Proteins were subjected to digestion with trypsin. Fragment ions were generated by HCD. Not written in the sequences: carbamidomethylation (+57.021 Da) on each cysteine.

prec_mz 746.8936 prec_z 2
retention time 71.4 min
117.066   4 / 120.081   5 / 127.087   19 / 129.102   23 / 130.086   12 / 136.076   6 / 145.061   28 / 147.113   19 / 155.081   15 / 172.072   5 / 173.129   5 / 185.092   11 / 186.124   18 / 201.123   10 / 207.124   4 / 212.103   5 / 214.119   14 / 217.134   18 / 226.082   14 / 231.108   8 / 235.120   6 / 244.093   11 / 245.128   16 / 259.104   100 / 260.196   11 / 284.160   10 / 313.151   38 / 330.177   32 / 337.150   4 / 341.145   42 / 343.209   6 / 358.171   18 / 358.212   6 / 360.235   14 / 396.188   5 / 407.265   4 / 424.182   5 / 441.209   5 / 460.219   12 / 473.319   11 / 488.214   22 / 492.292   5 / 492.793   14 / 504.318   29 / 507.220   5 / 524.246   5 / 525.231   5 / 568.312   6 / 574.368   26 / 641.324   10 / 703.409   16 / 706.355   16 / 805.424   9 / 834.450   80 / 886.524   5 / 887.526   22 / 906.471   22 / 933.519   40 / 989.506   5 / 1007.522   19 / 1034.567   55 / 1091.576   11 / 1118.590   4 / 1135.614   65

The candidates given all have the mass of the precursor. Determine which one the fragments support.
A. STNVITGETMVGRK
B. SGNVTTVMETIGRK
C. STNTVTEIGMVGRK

SGNVTTVMETIGRK, candidate B.

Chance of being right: 99%
Peak annotations: {"117.07": "a2", "129.10": "y1-H2O", "130.09": "y1-NH3", "145.06": "b2", "147.11": "y1", "172.07": "internal GN", "173.13": "internal VT-CO", "186.12": "internal NV-CO", "201.12": "internal VT", "214.12": "internal NV", "231.11": "a3", "259.10": "b3", "330.18": "a4", "341.15": "b4-NH3", "343.21": "y3-NH3", "358.17": "b4", "360.24": "y3", "441.21": "b5-H2O", "473.32": "y4", "568.31": "y10++", "574.37": "y5", "641.32": "b7-H2O", "703.41": "y6", "834.45": "y7", "933.52": "y8", "1034.57": "y9", "1118.59": "y10-NH3", "1135.61": "y10"}